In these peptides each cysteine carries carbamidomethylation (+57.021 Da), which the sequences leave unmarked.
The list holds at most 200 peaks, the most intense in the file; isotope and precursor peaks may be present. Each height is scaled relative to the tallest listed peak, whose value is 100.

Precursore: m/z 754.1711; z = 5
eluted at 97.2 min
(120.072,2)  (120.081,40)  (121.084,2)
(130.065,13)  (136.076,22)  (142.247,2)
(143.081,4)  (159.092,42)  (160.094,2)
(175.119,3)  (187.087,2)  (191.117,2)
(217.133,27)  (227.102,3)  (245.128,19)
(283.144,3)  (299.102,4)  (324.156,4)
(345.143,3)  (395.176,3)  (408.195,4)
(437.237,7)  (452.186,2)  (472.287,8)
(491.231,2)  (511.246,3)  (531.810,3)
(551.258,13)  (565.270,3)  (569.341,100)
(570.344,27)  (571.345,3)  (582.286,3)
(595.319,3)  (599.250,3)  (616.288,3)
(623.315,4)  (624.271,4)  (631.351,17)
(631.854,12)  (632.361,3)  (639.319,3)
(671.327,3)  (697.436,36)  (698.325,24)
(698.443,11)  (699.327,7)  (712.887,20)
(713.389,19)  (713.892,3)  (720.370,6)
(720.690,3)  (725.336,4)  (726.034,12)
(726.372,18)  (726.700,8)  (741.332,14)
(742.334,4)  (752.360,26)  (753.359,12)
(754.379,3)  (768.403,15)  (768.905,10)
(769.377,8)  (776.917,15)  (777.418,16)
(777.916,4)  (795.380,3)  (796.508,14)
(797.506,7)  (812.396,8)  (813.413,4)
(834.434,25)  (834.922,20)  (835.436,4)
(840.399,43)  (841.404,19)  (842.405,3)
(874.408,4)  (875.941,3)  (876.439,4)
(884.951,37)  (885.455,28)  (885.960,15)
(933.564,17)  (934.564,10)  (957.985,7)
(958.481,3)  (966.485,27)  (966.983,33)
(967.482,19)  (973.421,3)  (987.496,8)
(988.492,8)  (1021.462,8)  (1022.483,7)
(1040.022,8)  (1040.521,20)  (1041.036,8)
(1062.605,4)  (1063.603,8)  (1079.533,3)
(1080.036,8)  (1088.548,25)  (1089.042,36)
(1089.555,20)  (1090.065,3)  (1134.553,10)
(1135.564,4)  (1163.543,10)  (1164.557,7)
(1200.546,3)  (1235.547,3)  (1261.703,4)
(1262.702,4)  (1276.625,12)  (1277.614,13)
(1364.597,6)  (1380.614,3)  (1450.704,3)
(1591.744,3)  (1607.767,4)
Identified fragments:
y1	175.119
y4	472.287
y5	569.341
y6	697.436
y7	796.508
y8	933.564
y9	1062.605
y9++	531.810
y11	1261.703
y11++	631.351
y12++	712.887
y13++	776.917
y14++	834.434
y15++	884.951
y16++	966.485
y17++	1040.022
y18++	1088.548
y18+++	726.034
b2	143.081
b8	741.332
b9	840.399
b12	1163.543
b12++	582.286
b13	1276.625
b15	1591.744
y13-NH3++	768.403
y15-H2O++	875.941
y15-NH3++	876.439
y18-H2O++	1079.533
y18-NH3++	1080.036
internal-PF-CO	217.133
internal-PE	227.102
internal-PF	245.128
internal-PPE	324.156
internal-TDQ	345.143
internal-PFY	408.195
internal-PPEL	437.237
internal-PPELW	623.315
internal-PFYTD	624.271
internal-PPELWE	752.360
immonium F	120.081
immonium Y	136.076
immonium W	159.092
immonium F isotope	121.084
immonium W isotope	160.094
y5 isotope	570.344
y5 2nd isotope	571.345
y11++ isotope	631.854
y11++ 2nd isotope	632.361
y6 isotope	698.443
y12++ isotope	713.389
y12++ 2nd isotope	713.892
y18+++ isotope	726.372
y18+++ 2nd isotope	726.700
b8 isotope	742.334
internal-PPELWE isotope	753.359
y13-NH3++ isotope	768.905
y13++ isotope	777.418
y13++ 2nd isotope	777.916
y7 isotope	797.506
b9 isotope	841.404
b9 2nd isotope	842.405
y15++ isotope	885.455
y15++ 2nd isotope	885.960
y8 isotope	934.564
y16++ isotope	966.983
y16++ 2nd isotope	967.482
y17++ isotope	1040.521
y18++ isotope	1089.042
y11 isotope	1262.702
Hits:
1. AAFGGAEHVPPELWEPFYTDQYAQEHVKPPVTR (confidence 99%)
Modifications: none; Elemental formula: C175H248N44O50; Calculated monoisotopic mass: 3765.8216 Da; Mass error: -0.7 ppm; Matched intensity: 77%; Bond coverage: 20 of 32; Taxon: Homo sapiens; Neutral mass: 3765.819 Da; Residues whose order the peaks leave open: F3-H8, P10-E12, W14-E15, A23-Q24, P30-T32

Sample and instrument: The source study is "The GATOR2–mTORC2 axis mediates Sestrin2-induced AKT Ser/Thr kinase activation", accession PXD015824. Organism: Homo sapiens. Experimental condition: strain: HepG2; material: cell lysate; extract: anti-Flag pull-down; time: 24 h after adenovirus. The proteins had been digested by trypsin. Recorded with HCD fragmentation (instrument: Orbitrap Fusion).